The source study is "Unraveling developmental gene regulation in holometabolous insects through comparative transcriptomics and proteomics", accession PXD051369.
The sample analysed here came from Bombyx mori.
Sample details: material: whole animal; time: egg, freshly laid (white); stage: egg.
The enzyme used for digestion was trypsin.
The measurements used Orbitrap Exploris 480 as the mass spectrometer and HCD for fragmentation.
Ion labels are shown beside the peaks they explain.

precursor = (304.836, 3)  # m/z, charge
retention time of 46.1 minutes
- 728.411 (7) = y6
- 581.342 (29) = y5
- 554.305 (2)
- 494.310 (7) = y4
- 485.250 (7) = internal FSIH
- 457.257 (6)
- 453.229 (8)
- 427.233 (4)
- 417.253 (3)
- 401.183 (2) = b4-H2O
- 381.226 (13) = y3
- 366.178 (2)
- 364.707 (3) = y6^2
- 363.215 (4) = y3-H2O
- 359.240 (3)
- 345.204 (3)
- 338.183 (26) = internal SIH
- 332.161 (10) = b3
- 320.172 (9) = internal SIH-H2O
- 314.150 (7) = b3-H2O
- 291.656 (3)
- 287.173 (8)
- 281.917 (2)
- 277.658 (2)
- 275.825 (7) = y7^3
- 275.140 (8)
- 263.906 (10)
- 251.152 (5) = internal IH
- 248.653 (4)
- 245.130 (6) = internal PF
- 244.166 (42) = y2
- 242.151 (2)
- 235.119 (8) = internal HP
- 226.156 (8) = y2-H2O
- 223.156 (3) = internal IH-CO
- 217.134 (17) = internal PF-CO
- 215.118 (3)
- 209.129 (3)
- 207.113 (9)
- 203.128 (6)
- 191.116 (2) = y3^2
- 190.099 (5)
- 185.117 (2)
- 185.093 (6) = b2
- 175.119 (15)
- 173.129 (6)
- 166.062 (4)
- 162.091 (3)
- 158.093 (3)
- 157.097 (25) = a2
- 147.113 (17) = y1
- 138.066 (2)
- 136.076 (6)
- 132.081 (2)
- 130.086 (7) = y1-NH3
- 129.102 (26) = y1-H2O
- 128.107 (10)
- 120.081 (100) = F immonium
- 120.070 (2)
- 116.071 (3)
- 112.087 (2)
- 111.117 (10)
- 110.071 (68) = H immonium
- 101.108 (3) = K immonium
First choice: SPFSIHPK
ID confidence: firm
Runners-up: none in contention
Molecular formula: C43H65N11O11
Bond coverage: 7 of 7
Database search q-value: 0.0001
Species: Bombyx mori